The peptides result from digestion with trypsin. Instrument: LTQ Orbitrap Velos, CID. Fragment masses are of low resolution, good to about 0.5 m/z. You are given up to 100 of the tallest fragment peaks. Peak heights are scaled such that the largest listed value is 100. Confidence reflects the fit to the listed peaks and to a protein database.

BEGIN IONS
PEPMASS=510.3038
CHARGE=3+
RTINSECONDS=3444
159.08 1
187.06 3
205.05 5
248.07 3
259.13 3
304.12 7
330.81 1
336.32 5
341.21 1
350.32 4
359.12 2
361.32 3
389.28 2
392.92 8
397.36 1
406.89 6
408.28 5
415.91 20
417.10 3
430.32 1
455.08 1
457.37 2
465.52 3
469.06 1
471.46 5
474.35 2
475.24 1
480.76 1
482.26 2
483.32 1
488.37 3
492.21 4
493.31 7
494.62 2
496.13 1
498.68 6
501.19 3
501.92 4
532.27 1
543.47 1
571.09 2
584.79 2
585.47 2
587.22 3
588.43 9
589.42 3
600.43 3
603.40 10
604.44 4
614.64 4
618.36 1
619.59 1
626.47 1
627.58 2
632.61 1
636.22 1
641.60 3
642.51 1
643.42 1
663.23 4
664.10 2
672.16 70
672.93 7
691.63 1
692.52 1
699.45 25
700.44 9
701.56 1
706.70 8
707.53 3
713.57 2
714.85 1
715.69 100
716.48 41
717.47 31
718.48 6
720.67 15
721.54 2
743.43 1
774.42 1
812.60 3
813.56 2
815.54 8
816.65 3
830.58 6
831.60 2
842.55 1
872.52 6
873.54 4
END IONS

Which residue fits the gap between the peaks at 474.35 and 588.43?
The step is 114.08; asparagine (N) has residue mass 114.04 and matches it.

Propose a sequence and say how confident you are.
VSDKIGVIENLLTK, probability 99%

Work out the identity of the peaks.
715.69: y13(2+), 672.16: y12(2+), 699.45: b7, 415.91: y7(2+), 588.43: y5, 700.44: b7 iso1, 706.70: y13-18(2+), 830.58: y7, 614.64: y11(2+), 600.43: b6, 248.07: y2, 187.06: b2, 361.32: y3, 589.42: y5 iso1, 641.60: b12(2+), 465.52: y8(2+), 474.35: y4, 831.60: y7 iso1